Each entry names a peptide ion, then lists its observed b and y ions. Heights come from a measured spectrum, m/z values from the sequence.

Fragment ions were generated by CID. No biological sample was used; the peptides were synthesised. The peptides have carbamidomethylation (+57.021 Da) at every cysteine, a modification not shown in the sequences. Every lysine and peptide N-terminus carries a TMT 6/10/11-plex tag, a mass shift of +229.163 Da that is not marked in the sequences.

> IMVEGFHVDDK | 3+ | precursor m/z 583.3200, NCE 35
343.254 2 b1
376.276 24 y1
421.732 24 y5++
474.295 3 b2
491.303 27 y2
495.266 2 y6++
522.281 100 b7++
523.777 24 y7++
571.815 24 b8++
573.363 6 b3
588.298 1 y8++
606.330 74 y3
629.329 23 b9++
637.833 2 y9++
686.842 18 b10++
702.406 22 b4
703.353 10 y10++
705.398 61 y4
759.427 20 b5
842.457 4 y5
906.496 62 b6
1043.555 1 b7

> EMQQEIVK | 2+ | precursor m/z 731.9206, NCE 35
359.213 48 b1
376.276 86 y1
475.344 60 y2
490.253 35 b2
588.428 66 y3
618.312 51 b3
717.471 37 y4
746.370 32 b4
845.529 42 y5
875.413 100 b5
973.588 30 y6
988.497 80 b6
1087.566 86 b7
1104.628 57 y7

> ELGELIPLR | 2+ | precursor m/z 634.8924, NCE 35
359.213 32 b1
385.256 28 y3
472.297 21 b2
498.340 10 y4
529.318 12 b3
611.424 56 y5
658.361 59 b4
740.466 5 y6
771.445 63 b5
797.488 30 y7
884.529 100 b6
910.572 39 y8
981.582 4 b7
1094.666 20 b8

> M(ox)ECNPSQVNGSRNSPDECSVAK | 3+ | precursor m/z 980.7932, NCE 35
780.322 20 b4
793.444 20 y5
903.907 20 b14++
922.487 100 y6
924.957 20 y15++
1009.947 100 b16++
1081.029 60 y18++
1218.066 40 y20++
1283.052 20 b21++